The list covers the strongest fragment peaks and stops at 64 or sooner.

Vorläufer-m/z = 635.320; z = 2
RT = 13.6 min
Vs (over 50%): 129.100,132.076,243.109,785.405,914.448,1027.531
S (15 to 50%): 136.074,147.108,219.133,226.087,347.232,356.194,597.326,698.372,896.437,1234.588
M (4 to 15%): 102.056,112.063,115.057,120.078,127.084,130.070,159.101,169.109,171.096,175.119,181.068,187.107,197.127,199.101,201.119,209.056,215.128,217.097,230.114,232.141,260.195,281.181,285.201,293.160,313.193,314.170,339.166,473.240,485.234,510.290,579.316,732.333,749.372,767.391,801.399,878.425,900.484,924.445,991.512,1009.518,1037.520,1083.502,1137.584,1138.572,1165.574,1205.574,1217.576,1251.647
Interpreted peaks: [(260.195, "y2 +LK"), (347.232, "y3 +S"), (510.290, "y4 +Y"), (597.326, "y5 +S"), (698.372, "y6 +T"), (785.405, "y7 +S"), (914.448, "y8 +E"), (1027.531, "y9 +L"), (243.109, "b2 +NQ"), (356.194, "b3 +L"), (485.234, "b4 +E"), (579.316, "y5-H2O"), (767.391, "y7-H2O"), (896.437, "y8-H2O"), (1009.518, "y9-H2O"), (1137.584, "y10-H2O"), (1138.572, "y10-NH3"), (339.166, "b3-NH3"), (102.056, "immonium E"), (136.074, "immonium Y")]
Peptide candidates:
1) NQLESTSYSLK (99%)
Calculated monoisotopic mass: 1268.6248 Da
Matched intensity: 50%

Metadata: Digestion was done with trypsin.